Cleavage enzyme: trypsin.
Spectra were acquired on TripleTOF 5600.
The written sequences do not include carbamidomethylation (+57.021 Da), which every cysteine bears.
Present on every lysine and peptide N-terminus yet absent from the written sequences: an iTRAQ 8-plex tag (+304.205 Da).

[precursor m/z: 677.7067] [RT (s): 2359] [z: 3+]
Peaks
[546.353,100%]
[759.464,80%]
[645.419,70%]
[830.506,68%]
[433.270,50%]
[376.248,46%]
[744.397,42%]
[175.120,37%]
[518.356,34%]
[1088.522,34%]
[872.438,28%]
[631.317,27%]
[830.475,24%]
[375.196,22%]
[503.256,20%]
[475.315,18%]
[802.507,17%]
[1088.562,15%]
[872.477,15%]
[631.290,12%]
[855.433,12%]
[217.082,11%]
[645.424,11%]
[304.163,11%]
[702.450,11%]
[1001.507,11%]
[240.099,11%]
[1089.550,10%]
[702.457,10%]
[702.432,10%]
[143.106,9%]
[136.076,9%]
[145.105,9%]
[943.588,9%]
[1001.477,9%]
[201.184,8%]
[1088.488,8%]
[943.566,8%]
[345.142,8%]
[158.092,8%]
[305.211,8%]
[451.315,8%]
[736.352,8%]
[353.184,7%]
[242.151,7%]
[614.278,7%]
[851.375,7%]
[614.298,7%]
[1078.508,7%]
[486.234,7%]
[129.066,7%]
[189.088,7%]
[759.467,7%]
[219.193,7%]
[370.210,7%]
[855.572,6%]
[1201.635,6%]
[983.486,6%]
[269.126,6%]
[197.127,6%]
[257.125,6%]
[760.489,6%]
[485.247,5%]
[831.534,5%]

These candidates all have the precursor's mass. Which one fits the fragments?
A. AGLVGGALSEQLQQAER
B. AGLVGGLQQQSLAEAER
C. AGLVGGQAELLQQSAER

Option A, AGLVGGALSEQLQQAER.

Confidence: 0.99
Marked peaks: 175.120 (y1); 304.163 (y2); 375.196 (y3); 503.256 (y4); 631.317 (y5); 744.397 (y6); 1001.507 (y8); 1088.522 (y9); 1201.635 (y10); 376.248 (b1); 433.270 (b2); 546.353 (b3); 645.424 (b4); 702.450 (b5); 759.467 (b6); 830.506 (b7); 943.588 (b8); 158.092 (y1-NH3); 485.247 (y4-H2O); 486.234 (y4-NH3); 614.298 (y5-NH3); 855.433 (y7-NH3); 983.486 (y8-H2O); 518.356 (a3); 802.507 (a7); 129.066 (int. GA); 189.088 (int. SE-CO); 217.082 (int. SE); 242.151 (int. QL); 257.125 (int. QQ); 345.142 (int. SEQ); 370.210 (int. QLQ); 305.211 (intact tag)